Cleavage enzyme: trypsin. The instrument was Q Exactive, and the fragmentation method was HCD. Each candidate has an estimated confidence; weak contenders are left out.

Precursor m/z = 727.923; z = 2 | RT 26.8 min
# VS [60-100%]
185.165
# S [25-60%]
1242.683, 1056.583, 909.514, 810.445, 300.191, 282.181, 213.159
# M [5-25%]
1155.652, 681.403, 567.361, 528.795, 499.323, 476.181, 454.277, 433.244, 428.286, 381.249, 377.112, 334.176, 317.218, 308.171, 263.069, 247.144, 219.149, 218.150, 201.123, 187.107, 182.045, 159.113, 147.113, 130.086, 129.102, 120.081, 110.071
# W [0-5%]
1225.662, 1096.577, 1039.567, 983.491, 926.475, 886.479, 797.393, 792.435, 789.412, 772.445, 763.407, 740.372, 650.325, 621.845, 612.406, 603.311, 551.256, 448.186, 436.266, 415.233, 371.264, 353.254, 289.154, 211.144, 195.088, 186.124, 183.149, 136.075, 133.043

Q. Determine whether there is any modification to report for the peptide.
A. No, none.

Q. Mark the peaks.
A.
a2	185.165
b3-18	282.181
b2	213.159
y9	1056.583
y11	1242.683
b3	300.191
y8	909.514
y7	810.445
F immonium	120.081
internal SV-28	159.113
y4	454.277
y1	147.113
internal SV	187.107
y3	317.218
internal VF-28	219.149
internal SVF	334.176
b4-18	381.249
y6	681.403
internal VF	247.144
y1-17	130.086
y10	1155.652
H immonium	110.071
y9^2+	528.795
internal IS	201.123
y1-18	129.102
internal LHG	308.171
y5	567.361
internal SVFV	433.244
internal HG	195.088
y7-18	792.435
y11-17	1225.662
y4-18	436.266
y11^2+	621.845

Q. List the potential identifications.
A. VISVFVENLHGIK [99%]
Likely interfering peptide: DM(ox)NVVSNASC(cam)TTNC(cam)LAPLAK, charge 3, m/z 728.00; its peaks: y2 218.150, b2 263.069, b3 377.112, y4 428.286, b4 476.181, y5 499.323, y6 612.406, y8 886.479